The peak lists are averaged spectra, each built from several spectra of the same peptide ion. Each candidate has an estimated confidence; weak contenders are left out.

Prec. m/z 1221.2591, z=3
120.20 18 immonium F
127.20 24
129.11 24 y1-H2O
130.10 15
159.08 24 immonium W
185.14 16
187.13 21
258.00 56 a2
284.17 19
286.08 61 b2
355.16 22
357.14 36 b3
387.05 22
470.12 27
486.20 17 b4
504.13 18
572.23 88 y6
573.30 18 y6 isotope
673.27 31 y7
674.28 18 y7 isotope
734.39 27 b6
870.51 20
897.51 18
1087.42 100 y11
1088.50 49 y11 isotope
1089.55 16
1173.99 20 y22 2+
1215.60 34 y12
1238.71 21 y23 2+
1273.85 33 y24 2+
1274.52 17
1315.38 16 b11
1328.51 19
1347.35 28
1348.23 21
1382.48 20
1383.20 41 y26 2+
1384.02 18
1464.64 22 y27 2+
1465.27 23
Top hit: VWAETFYAM[+15.9949]AENN[+0.9840]VMFEGILLKPSMVTPGAEAK - 55% or VWAETFYAM[+15.9949]AEN[+0.9840]NVMFEGILLKPSMVTPGAEAK - 45%
The site of the modification is ambiguous.

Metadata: Sample organism: Zea mays. How were the ions fragmented? By HCD. Fragment m/z values are accurate only to about 0.5.